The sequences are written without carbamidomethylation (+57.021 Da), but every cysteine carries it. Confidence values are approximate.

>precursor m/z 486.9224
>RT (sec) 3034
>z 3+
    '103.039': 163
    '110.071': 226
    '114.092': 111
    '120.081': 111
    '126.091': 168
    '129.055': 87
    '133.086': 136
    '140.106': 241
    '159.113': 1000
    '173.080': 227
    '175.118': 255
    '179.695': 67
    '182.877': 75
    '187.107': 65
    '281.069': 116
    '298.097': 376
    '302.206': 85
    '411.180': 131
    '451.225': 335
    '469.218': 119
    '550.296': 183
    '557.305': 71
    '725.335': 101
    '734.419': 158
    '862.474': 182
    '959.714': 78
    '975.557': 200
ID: SVCHLQK[Propionyl]VFER, fairly high, 90%
Modifications: propionylation on K7; Monoisotopic mass: 1457.7449 Da; Precursor mass error: +0.3 ppm; Cleavages seen: 7 of 10; Protein's organism: Mus musculus; Order not fixed by the main ion series: S1-V2, C3-H4, F9-E10
What each peak is:
  110.071 immonium H
  120.081 immonium F
  159.113 a2
  175.118 y1
  187.107 b2
  298.097 int CH
  411.180 int CHL
  451.225 y3
  550.296 y4
  725.335 b6
  734.419 y5
  862.474 y6
  975.557 y7

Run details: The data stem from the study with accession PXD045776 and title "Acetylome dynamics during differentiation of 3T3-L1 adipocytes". Sampled organism(s): Mus musculus. Recorded for this sample: strain: 3T3-L1; material: differentiating adipocyte cells; extract: acetyl-lysine peptide immunoaffinity enrichment. The digesting enzyme was trypsin. Mass spectrometer: Q Exactive HF.